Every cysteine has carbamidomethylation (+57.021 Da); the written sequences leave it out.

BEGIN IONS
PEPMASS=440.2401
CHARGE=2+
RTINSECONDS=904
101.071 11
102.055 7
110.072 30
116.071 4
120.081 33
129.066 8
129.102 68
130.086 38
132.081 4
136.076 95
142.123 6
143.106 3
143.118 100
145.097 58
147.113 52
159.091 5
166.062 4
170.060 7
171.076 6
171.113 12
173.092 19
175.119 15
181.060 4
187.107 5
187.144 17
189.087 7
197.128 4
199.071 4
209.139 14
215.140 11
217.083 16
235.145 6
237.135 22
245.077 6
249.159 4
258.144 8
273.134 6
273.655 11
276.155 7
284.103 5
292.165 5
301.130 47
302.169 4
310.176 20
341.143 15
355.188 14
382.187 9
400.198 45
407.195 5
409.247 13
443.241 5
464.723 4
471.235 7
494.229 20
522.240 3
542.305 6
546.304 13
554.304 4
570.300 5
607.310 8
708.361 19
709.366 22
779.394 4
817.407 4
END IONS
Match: GLYHVYK - firm
Modified residues: none; Molecular formula: C43H62N10O10; Backbone bonds with an ion: 5 of 6; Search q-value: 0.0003; From protein: Venom factor isoform X1 (LOC106592053, A0ABM3DZ83); Residues: 1646-1652; Measured neutral mass: 878.466 Da; Order taken from the database: G1-L2
Marked peaks: {"110.072": "Imm-H", "129.102": "y1-H2O", "130.086": "y1-NH3", "136.076": "Imm-Y", "143.118": "a2", "147.113": "y1", "171.113": "b2", "209.139": "int HV-CO", "237.135": "int HV", "273.134": "int YH-CO", "273.655": "y4 2+", "292.165": "y2-H2O", "301.130": "int YH", "310.176": "y2", "355.188": "y5 2+", "400.198": "int YHV", "409.247": "y3", "443.241": "a4", "471.235": "b4", "542.305": "a5", "546.304": "y4", "570.300": "b5", "709.366": "y5"}
Looks chimeric with: TATLSMEK (2+), giving b2 173.092, y2 276.155, y3 407.195, y4 494.229, y5 607.310, y6 708.361, y7 779.394

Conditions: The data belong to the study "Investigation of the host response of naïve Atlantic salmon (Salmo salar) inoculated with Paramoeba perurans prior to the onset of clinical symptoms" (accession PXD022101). The sample was sourced from Salmo salar. Naive Atlantic salmon were challenged with the amoeba Paramoeba perurans, the cause of amoebic gill disease, and gill and serum were sampled from unchallenged controls and at 2, 3, 4, 7, 9, 11 and 14 days post-inoculation (four fish per timepoint). Label-free proteomics compared each timepoint with naive controls to characterise the early host immune response. This deposit holds serum runs only. The protease here was trypsin. For these measurements the instrument was Q Exactive and fragmentation was done by HCD.